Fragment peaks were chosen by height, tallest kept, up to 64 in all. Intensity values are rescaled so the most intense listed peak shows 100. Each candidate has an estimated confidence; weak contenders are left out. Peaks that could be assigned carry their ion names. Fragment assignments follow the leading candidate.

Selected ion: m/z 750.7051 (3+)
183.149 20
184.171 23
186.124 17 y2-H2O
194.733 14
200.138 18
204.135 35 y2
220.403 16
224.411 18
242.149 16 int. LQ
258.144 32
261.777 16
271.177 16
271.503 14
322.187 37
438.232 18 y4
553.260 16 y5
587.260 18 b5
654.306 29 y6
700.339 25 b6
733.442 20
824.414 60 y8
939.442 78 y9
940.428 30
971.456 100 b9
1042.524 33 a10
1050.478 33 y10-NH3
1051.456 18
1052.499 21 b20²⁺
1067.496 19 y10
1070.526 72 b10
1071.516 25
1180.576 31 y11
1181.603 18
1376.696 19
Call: YGHQTLVDGVLQDGLTDAYGK
Probability: 0.99
Mods: none; Monoisotopic mass: 2249.0964 Da; Matched intensity: 64%; Bonds covered: 12 of 20; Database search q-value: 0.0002; Order not shown by the fragments: Y1-T5, V7-G9, G14-L15, A18-Y19

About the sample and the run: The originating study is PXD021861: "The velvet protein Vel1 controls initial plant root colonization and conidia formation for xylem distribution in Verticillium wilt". The specimen is from Verticillium dahliae JR2. Recorded for this sample: strain: JR2; material: mycelium; medium: potato dextrose medium; time: 72 h growth; extract: GFP-Trap affinity pull-down. Peptides were produced with trypsin as the protease. The peptides were measured on Q Exactive HF. These are deconvoluted peaks, so an ion of higher charge, the precursor included, can appear at its 1+ m/z.